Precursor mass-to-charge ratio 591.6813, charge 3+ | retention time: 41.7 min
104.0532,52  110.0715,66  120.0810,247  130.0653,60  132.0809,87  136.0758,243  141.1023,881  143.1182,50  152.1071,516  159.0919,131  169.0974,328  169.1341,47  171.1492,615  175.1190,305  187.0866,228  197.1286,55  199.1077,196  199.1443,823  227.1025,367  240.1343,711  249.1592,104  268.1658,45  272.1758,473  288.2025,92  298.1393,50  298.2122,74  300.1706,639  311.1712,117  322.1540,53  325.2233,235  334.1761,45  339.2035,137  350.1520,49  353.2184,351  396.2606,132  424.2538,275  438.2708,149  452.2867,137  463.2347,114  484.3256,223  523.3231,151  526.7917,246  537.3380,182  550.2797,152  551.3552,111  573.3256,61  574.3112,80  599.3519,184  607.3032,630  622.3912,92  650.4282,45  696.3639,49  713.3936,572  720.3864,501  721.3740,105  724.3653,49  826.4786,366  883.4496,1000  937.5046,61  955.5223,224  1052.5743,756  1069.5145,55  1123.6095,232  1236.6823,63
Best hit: VVVPAAIAPEINDK[+68.0262]IR
How sure: 99%
Modifications: crotonylation on K14
Molecular formula: C81H137N21O23
Matched intensity: 43%
Bonds covered: 12 of 15
From protein: D-alanine--D-alanine ligase A (ddlA, P0A6J9)
Position in protein: 268-283
Protein's organism: Escherichia coli
Measured neutral mass: 1772.022 Da
Annotated peaks: b2 = 199.14, y8 = 1052.57, PAA internal = 240.13, a2 = 171.15, y5 = 713.39, y6 = 826.48, PAAI internal = 353.22, y1 = 175.12, PAAIA internal = 424.25, y8^2+ = 526.79, y9 = 1123.61, y7 = 955.52, y3 = 484.33, y4 = 599.35, b6 = 537.34, VPAA internal = 339.20, y2 = 288.20, b3 = 298.21, y7-18 = 937.50, APE internal = 298.14, y5-17 = 696.36, VPA internal = 268.17, b7 = 650.43
Likely interfering peptide: LWYIGPMFR, 2+, precursor 591.81. Ions: b2 = 300.17, b3 = 463.23, y4 = 550.28, y5 = 607.30, y6 = 720.39, y7 = 883.45

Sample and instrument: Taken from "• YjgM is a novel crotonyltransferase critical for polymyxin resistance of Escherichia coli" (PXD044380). Sample: Escherichia coli. Sample conditions: material: whole-cell protein; genotype: wild type; extract: crotonyl-lysine peptide enrichment. The protein sample was treated with trypsin for digestion. Mass spectrometer Q Exactive, fragmentation HCD.